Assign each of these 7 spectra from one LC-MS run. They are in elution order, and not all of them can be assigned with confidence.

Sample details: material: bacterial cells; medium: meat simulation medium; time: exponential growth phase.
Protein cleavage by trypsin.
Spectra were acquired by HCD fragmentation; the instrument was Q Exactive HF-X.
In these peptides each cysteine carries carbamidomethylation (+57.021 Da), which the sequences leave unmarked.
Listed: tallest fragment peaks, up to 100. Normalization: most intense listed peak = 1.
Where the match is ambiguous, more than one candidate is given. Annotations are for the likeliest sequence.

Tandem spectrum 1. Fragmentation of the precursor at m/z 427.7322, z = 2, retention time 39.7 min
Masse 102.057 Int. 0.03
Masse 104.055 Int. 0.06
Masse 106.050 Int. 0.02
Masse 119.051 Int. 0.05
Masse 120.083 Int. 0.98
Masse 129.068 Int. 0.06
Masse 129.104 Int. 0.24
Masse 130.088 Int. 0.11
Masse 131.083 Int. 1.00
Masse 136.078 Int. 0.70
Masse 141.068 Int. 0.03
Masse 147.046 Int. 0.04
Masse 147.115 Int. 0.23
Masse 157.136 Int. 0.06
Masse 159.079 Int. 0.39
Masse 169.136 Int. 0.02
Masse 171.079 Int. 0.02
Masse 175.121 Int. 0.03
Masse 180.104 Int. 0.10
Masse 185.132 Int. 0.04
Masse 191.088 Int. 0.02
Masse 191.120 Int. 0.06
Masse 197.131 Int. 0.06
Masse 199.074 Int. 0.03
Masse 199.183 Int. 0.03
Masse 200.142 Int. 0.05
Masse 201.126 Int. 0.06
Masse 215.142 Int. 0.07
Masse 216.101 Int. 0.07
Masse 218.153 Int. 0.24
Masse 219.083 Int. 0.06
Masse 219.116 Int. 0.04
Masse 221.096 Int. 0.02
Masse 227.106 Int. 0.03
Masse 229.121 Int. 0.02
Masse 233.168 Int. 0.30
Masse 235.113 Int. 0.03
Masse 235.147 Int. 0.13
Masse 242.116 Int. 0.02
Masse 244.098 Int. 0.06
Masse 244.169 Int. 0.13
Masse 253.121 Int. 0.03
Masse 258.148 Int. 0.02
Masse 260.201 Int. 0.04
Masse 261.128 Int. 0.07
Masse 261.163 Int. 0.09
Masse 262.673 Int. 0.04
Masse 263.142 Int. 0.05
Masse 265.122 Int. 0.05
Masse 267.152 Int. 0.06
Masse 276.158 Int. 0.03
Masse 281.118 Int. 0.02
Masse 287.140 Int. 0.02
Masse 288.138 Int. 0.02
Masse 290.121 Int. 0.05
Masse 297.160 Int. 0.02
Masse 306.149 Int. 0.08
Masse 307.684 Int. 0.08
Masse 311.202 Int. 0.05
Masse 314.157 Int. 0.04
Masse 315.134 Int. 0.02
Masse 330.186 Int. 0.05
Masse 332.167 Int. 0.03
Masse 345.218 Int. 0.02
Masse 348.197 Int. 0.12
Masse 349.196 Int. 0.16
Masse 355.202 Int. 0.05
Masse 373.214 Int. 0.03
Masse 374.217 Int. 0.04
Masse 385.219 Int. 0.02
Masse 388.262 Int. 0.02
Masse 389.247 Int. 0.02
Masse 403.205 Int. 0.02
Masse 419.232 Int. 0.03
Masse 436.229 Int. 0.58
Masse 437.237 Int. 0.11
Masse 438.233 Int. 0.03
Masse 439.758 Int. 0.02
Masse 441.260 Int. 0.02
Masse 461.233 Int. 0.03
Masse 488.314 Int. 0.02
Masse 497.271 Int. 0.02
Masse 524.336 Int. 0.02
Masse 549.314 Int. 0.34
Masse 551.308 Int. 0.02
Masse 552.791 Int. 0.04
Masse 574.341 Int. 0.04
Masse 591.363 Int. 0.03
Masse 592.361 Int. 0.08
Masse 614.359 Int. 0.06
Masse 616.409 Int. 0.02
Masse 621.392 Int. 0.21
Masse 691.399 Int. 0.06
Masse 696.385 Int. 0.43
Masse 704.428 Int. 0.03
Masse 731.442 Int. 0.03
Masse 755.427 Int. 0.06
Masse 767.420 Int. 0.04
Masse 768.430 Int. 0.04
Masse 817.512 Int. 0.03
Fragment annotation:
  147.115 y1
  218.153 y2
  349.196 y3
  436.229 y4
  549.314 y5
  696.385 y6
  767.420 y7
  159.079 b2
  306.149 b3
  419.232 b4
  129.104 y1-H2O
  130.088 y1-NH3
  200.142 y2-H2O
  201.126 y2-NH3
  332.167 y3-NH3
  141.068 b2-H2O
  288.138 b3-H2O
  131.083 a2
  191.088 SM-CO internal
  191.120 AF-CO internal
  219.083 SM internal
  219.116 AF internal
  233.168 FI-CO internal
  261.163 FI internal
  290.121 SMA internal
  330.186 FIS-H2O internal
  348.197 FIS internal
  403.205 ISMA internal
  104.055 M immonium
  120.083 F immonium
Matches: {"SAFISMAK": "high, 99%"}
Formula: C38H63N9O11S | Calculated monoisotopic mass: 853.4368 Da | Source protein: phosphoenolpyruvate--glycerone phosphotransferase (dhaL, A0A2R8A430) | Protein's organism: Carnobacterium divergens | Residues the ladder does not order: none

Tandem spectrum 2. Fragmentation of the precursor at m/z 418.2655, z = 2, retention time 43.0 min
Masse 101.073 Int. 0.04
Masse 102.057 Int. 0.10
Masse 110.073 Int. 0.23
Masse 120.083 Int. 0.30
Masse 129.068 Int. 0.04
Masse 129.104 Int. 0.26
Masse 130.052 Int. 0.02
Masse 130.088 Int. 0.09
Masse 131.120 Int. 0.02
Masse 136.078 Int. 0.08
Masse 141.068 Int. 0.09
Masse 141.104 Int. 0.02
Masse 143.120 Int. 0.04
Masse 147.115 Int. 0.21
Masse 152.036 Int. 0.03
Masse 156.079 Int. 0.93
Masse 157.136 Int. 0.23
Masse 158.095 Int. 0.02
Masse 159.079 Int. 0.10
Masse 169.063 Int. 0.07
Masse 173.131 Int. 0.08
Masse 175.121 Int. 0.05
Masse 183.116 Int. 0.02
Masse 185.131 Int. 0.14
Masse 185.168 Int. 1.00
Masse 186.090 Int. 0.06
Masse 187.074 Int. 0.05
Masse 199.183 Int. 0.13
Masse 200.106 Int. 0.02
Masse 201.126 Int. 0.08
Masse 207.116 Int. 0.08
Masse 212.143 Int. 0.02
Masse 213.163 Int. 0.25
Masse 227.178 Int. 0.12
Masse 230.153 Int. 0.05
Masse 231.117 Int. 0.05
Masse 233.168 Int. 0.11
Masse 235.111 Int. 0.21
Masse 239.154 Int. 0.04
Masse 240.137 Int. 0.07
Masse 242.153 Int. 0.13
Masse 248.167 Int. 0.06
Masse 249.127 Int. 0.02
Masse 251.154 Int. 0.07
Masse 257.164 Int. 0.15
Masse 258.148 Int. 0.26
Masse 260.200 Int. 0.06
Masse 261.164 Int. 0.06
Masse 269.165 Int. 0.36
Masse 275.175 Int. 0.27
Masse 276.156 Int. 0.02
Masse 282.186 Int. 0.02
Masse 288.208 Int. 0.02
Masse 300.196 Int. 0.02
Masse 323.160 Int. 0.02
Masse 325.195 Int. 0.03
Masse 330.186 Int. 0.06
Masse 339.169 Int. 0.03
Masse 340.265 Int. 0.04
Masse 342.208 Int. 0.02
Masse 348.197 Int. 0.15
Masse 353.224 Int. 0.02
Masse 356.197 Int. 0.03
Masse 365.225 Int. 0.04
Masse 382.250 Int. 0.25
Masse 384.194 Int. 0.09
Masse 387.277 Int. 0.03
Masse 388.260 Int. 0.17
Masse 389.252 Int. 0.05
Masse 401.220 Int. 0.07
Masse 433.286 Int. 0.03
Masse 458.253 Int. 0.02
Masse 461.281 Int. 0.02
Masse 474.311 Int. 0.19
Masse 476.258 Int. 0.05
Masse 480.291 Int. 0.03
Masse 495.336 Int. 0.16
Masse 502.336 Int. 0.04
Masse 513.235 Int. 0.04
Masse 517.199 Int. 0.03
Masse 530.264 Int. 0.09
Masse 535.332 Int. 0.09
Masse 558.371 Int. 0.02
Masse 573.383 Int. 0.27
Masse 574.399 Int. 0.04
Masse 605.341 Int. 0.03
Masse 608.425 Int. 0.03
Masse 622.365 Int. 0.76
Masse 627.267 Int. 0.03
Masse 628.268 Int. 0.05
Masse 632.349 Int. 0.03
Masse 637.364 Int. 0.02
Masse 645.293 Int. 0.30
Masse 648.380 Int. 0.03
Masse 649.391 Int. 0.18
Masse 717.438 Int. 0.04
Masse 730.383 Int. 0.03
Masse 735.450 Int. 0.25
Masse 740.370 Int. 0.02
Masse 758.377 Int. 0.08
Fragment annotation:
  147.115 y1
  275.175 y2
  388.260 y3
  535.332 y4
  622.365 y5
  735.450 y6
  213.163 b2
  300.196 b3
  129.104 y1-H2O
  130.088 y1-NH3
  257.164 y2-H2O
  258.148 y2-NH3
  605.341 y5-NH3
  717.438 y6-H2O
  282.186 b3-H2O
  185.168 a2
  330.186 LSF-H2O internal
  348.197 LSF internal
  461.281 LSFI internal
  476.258 SFIQ internal
  101.073 Q immonium
  120.083 F immonium
Matches: {"VLSFIQK selected as M+1": "high, 99%"}
Formula: C40H67N9O10 | Calculated monoisotopic mass: 833.5011 Da | Source protein: Bifunctional ligase/repressor BirA (birA, A0AAW8R8J2) | Protein's organism: Carnobacterium divergens | Residues the ladder does not order: none

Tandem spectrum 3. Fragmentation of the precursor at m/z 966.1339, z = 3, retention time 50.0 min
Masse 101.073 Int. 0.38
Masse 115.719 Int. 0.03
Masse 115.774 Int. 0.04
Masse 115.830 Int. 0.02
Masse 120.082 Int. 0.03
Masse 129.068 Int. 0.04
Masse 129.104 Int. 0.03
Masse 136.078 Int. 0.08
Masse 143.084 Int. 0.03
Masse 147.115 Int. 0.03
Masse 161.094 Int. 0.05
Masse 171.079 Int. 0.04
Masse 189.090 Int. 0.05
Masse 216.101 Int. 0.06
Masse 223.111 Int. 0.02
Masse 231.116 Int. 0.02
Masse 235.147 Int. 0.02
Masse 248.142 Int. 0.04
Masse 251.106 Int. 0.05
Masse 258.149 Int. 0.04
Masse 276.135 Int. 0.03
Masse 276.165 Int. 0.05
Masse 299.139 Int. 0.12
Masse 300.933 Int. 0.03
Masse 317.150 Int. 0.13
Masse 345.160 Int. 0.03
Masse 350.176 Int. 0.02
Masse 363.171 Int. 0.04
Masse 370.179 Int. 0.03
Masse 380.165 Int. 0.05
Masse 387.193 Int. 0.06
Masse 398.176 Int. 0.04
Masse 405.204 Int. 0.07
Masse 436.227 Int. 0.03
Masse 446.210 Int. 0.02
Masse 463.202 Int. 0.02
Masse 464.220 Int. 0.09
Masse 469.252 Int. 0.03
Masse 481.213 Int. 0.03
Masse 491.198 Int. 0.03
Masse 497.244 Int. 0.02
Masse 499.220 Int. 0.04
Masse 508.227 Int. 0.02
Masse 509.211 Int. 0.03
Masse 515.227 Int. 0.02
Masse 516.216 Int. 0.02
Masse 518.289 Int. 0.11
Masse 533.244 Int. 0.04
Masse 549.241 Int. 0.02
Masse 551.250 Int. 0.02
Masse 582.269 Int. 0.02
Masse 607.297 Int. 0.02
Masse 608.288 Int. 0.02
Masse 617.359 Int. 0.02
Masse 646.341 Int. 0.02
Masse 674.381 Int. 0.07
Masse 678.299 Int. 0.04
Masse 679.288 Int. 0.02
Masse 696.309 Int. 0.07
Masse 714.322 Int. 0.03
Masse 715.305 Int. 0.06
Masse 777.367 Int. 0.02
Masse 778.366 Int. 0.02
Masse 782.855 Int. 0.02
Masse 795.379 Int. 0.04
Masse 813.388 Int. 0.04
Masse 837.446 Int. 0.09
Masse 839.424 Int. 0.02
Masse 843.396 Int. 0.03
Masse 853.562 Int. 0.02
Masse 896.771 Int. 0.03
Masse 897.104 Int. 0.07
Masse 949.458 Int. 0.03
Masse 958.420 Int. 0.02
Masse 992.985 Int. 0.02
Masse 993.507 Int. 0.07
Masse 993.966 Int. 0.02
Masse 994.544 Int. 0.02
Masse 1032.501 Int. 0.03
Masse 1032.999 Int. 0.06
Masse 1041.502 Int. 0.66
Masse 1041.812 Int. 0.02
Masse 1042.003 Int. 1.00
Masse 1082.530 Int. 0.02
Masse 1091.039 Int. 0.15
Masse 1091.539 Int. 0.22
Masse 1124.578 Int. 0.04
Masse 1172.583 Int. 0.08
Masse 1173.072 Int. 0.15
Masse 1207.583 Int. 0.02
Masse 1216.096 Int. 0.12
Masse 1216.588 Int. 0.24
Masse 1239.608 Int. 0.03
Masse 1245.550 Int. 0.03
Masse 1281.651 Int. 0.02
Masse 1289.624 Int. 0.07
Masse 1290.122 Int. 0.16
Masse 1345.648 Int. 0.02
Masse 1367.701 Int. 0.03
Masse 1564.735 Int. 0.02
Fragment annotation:
  147.115 y1
  405.204 y3
  518.289 y4
  617.359 y5
  674.381 y6
  837.446 y7
  1124.578 y10
  1239.608 y11
  1367.701 y12
  949.458 y17++
  992.985 y18++
  1041.502 y19++
  1091.039 y20++
  1216.096 y22++
  1289.624 y23++
  189.090 b2
  317.150 b3
  464.220 b4
  551.250 b5
  714.322 b6
  813.388 b7
  129.104 y1-H2O
  258.149 y2-H2O
  387.193 y3-H2O
  1032.501 y19-H2O++
  1032.999 y19-NH3++
  1082.530 y20-NH3++
  1207.583 y22-NH3++
  171.079 b2-H2O
  299.139 b3-H2O
  446.210 b4-H2O
  533.244 b5-H2O
  696.309 b6-H2O
  795.379 b7-H2O
  161.094 a2
  436.227 a4
  345.160 SQF-H2O internal
  350.176 SYV internal
  363.171 SQF internal
  370.179 PSGQ internal
  380.165 FSY-H2O internal
  398.176 FSY internal
  497.244 FSYV internal
  499.220 PSGQE internal
  101.073 Q immonium
  120.082 F immonium
  136.078 Y immonium
  1042.003 y19++ 13C
  1091.539 y20++ 13C
  1216.588 y22++ 13C
  1290.122 y23++ 13C
Matches: {"TSQFSYVPSGQETDKDMGVYGVIEEK selected as M+2": "high, 99%"}
Formula: C126H192N30O46S | Calculated monoisotopic mass: 2893.3328 Da | Source protein: DNA translocase FtsK (CKN69_01815, A0A7Z8D0D3) | Protein's organism: Carnobacterium divergens | Residues the ladder does not order: T1-S2, G10-D14, M17-V19

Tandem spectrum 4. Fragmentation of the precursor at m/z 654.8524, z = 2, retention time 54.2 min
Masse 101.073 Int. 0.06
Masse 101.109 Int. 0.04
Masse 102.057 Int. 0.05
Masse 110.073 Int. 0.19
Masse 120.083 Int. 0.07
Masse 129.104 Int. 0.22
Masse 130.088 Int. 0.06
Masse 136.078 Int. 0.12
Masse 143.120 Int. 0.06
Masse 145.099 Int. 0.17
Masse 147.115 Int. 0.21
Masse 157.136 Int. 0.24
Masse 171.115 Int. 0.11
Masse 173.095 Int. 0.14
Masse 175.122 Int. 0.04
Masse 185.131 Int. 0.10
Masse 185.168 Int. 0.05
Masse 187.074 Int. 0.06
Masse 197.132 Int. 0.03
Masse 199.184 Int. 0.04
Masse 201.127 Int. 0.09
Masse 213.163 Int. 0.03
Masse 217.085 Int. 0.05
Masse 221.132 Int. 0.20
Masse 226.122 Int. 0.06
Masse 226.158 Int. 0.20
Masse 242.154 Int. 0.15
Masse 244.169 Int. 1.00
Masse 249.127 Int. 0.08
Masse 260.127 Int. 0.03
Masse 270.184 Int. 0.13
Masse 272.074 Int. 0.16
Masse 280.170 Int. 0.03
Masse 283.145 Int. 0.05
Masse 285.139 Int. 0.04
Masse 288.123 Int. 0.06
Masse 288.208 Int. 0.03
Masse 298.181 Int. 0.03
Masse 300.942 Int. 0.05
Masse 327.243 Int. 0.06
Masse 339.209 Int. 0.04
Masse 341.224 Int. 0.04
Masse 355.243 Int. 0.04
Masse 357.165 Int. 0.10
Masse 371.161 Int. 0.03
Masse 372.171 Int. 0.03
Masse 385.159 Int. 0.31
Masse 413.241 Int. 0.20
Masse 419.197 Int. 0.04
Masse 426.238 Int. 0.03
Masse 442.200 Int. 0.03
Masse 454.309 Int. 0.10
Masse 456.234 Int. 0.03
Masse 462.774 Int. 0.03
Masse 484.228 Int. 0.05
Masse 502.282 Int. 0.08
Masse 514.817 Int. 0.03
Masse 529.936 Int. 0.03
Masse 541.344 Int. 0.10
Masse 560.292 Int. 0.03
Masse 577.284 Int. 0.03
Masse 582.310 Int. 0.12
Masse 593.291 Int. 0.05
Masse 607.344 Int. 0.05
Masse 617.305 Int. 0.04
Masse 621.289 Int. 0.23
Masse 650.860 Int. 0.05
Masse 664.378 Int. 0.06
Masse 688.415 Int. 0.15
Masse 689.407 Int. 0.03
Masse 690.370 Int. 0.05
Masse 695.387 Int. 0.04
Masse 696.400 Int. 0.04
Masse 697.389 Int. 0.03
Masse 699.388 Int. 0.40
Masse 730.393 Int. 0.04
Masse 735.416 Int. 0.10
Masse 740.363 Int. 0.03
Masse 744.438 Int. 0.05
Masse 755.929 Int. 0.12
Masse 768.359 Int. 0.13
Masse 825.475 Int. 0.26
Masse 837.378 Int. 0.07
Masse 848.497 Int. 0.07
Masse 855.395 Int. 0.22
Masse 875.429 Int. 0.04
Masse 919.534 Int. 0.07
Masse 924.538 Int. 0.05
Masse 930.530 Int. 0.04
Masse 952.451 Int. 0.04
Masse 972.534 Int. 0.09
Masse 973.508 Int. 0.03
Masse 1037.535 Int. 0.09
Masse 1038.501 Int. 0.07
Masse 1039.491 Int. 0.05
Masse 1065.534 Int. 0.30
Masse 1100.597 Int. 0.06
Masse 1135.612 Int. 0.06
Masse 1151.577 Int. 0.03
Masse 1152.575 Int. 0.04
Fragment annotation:
  147.115 y1
  244.169 y2
  454.309 y4
  541.344 y5
  688.415 y6
  825.475 y7
  413.241 y7++
  924.538 y8
  462.774 y8++
  272.074 b2
  385.159 b3
  484.228 b4
  621.289 b5
  768.359 b6
  855.395 b7
  952.451 b8
  1065.534 b9
  129.104 y1-H2O
  130.088 y1-NH3
  226.158 y2-H2O
  837.378 b7-H2O
  419.197 b7-H2O++
  357.165 a3
  456.234 a4
  593.291 a5
  740.363 a6
  1037.535 a9
  185.168 LV-CO internal
  213.163 LV internal
  280.170 SPL-H2O internal
  285.139 HF internal
  298.181 SPL internal
  372.171 HFS internal
  101.109 K immonium
  110.073 H immonium
  120.083 F immonium
Matches: {"CQ(-17.03)LVHFSPLPK": "medium, 75%"}

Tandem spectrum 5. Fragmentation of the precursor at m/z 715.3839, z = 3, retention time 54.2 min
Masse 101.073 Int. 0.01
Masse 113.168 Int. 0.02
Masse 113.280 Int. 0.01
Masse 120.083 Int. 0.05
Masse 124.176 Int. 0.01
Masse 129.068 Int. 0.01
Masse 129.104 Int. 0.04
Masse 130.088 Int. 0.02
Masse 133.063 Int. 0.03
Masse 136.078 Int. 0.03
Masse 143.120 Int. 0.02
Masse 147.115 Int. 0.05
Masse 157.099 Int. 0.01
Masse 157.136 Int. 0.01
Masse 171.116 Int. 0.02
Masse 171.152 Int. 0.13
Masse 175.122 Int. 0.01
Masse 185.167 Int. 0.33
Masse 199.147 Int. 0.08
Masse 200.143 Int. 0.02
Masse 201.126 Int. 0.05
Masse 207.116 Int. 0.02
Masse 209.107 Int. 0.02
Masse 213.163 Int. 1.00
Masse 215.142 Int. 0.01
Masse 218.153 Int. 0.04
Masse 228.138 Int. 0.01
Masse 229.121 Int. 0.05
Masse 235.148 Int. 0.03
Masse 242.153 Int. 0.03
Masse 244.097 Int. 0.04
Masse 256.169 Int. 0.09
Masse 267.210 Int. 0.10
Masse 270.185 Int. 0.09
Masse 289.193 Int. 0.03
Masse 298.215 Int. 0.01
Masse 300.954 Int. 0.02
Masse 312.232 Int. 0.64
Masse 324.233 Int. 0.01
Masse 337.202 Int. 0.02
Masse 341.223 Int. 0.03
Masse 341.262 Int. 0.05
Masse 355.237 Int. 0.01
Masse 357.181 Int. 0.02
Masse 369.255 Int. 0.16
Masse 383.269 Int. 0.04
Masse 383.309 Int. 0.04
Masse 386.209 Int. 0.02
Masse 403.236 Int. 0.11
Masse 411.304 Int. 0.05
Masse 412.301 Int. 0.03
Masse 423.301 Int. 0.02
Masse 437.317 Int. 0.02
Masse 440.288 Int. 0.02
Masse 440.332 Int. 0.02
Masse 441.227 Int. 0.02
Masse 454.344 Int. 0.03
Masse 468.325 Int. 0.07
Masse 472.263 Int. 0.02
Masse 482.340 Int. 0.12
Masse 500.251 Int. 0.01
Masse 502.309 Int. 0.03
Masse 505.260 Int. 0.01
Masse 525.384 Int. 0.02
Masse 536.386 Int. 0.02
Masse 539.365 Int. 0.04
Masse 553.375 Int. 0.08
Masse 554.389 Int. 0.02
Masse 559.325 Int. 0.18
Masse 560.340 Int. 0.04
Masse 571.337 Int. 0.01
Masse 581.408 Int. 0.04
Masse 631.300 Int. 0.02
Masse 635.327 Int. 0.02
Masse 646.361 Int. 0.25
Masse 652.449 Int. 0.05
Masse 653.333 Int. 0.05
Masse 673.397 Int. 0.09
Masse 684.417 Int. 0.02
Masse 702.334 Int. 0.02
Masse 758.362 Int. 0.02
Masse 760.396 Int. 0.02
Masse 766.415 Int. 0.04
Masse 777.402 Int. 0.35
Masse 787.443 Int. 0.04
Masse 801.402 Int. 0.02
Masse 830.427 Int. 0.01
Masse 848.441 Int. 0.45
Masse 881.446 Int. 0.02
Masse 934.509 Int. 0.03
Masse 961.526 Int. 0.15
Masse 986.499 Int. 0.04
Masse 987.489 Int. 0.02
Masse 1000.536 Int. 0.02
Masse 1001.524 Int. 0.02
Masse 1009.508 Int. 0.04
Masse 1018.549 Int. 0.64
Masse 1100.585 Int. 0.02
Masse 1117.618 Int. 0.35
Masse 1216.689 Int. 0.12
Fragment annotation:
  147.115 y1
  673.397 y7
  337.202 y7++
  787.443 y8
  934.509 y9
  209.107 b2
  653.333 b6
  766.415 b7
  881.446 b8
  441.227 b8++
  1009.508 b9
  505.260 b9++
  129.104 y1-H2O
  130.088 y1-NH3
  1117.618 y11-NH3
  635.327 b6-H2O
  101.073 Q immonium
  120.083 F immonium
Matches: {"AHTETLLDQLSFNPSTAAVK selected as M+1": "fairly high, 85%"}
Formula: C94H151N25O32 | Calculated monoisotopic mass: 2142.0957 Da | Source protein: Glutamyl-tRNA reductase (hemA, A0AAW8RF38) | Protein's organism: Carnobacterium divergens | Residues the ladder does not order: A1-H2, T3-L6, L10-S11, P14-V19

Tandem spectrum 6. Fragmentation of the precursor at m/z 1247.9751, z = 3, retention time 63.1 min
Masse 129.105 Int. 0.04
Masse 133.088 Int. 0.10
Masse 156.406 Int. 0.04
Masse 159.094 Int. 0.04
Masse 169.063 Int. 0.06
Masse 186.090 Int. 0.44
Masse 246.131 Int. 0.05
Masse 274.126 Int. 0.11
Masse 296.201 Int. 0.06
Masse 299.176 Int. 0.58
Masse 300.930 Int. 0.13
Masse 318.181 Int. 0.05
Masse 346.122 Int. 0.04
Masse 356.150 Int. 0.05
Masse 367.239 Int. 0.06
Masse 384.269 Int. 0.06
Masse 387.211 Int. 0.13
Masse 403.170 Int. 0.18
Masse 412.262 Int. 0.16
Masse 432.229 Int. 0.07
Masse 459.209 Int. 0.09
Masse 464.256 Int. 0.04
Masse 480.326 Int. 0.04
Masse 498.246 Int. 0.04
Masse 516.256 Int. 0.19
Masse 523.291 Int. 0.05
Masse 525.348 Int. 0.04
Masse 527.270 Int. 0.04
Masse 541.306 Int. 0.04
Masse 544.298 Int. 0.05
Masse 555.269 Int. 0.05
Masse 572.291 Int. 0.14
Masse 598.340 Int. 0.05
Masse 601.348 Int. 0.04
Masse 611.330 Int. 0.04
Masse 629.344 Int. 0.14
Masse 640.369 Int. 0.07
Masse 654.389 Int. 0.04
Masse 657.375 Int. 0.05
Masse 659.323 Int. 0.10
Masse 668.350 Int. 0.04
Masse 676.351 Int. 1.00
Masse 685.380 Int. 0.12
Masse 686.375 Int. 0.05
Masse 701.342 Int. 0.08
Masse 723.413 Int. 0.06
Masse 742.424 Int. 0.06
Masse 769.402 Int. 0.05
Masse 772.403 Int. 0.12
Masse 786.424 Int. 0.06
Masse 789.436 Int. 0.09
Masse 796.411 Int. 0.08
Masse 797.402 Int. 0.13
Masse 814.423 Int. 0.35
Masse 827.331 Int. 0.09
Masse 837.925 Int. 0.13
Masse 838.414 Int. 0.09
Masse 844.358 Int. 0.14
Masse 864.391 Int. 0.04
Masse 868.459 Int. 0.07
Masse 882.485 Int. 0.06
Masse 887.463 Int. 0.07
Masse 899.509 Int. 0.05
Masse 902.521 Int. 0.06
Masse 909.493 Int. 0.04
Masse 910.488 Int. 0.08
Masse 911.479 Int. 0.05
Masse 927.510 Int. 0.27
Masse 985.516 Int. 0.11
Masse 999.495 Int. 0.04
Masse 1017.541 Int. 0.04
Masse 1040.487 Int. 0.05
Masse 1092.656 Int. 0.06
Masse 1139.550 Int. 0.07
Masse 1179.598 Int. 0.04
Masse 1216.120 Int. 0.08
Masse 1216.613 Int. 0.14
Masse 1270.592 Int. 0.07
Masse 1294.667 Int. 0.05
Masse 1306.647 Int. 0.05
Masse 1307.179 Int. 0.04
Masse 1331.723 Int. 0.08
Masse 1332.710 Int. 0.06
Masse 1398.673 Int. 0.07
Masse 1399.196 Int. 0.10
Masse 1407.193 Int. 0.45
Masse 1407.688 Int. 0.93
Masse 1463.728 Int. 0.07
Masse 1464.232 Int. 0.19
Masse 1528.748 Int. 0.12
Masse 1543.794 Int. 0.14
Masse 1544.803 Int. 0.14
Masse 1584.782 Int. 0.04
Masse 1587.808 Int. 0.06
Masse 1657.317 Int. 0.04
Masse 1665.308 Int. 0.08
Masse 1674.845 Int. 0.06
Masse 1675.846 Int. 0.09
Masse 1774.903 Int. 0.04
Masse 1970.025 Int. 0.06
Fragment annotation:
  318.181 y3
  432.229 y4
  676.351 y6
  789.436 y7
  902.521 y8
  1017.541 y9
  1331.723 y12
  1543.794 y14
  772.403 y14++
  1674.845 y15
  837.925 y15++
  887.463 y16++
  1970.025 y18
  985.516 y18++
  1179.598 y21++
  1407.688 y25++
  1464.232 y26++
  1528.748 y27++
  1665.308 y29++
  186.090 b2
  299.176 b3
  412.262 b4
  572.291 b5
  685.380 b6
  814.423 b7
  927.510 b8
  129.105 y1-H2O
  659.323 y6-NH3
  1398.673 y25-H2O++
  169.063 b2-NH3
  555.269 b5-NH3
  668.350 b6-NH3
  796.411 b7-H2O
  797.402 b7-NH3
  909.493 b8-H2O
  910.488 b8-NH3
  544.298 a5
  786.424 a7
  899.509 a8
  246.131 LC-CO internal
  274.126 LC internal
  296.201 PVV internal
  356.150 PEE internal
  387.211 LLC internal
  403.170 CLE internal
  516.256 LCLE internal
  159.094 W immonium
  1544.803 y14 13C
  1675.846 y15 13C
Matches: {"GQLLCLEIPEETSN(+0.98)WPVVMPDGEKDIIPFNNGK selected as M+1": "fairly high, 85%"}
Formula: C166H258N40O54S2 | Calculated monoisotopic mass: 3739.8114 Da | Source protein: FAD-dependent oxidoreductase (CKN69_07200, A0A2R8A375) | Protein's organism: Carnobacterium divergens | Residues the ladder does not order: G1-Q2, P9-T12, S13-W15, P16-V17, P20-D21, G22-K24, P28-F29, N31-K33

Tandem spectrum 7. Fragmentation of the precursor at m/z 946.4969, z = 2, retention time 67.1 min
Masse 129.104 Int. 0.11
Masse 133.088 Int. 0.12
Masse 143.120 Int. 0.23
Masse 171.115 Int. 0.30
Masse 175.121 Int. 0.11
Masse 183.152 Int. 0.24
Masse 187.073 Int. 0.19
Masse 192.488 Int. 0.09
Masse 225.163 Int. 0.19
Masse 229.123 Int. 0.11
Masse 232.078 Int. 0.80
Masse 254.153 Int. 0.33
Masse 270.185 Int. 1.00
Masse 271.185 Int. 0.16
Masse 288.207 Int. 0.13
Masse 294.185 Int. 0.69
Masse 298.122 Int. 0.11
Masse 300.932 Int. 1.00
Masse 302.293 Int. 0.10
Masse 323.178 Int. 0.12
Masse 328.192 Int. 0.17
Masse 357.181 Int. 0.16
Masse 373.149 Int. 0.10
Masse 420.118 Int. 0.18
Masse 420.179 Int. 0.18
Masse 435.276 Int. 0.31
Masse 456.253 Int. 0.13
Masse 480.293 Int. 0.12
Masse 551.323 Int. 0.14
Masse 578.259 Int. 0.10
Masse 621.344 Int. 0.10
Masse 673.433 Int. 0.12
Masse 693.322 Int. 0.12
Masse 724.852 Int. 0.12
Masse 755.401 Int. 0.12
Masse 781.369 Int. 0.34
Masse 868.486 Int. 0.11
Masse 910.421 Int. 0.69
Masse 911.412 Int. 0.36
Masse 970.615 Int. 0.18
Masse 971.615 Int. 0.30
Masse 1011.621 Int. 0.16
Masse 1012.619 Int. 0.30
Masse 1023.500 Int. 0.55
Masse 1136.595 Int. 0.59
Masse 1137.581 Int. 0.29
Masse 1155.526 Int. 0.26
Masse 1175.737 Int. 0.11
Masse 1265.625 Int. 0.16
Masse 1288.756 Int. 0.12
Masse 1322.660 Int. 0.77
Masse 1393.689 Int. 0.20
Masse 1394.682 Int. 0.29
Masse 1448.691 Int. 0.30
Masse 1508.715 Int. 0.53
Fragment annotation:
  175.121 y1
  288.207 y2
  435.276 y3
  621.344 y5
  781.369 y6
  910.421 y7
  1023.500 y8
  1136.595 y9
  1265.625 y10
  1322.660 y11
  1393.689 y12
  1508.715 y13
  171.115 b2
  270.185 b3
  755.401 b8
  868.486 b9
  480.293 b5-H2O
  551.323 b6-H2O
  143.120 a2
  187.073 DA internal
  232.078 CA internal
  328.192 VLD internal
  357.181 LDAG internal
  1394.682 y12 13C
Matches: {"GLVLDAGELIECADFLR selected as M+1": "high, 99%"}
Formula: C83H135N21O27S | Calculated monoisotopic mass: 1889.9557 Da | Residues the ladder does not order: G1-L2, A13-D14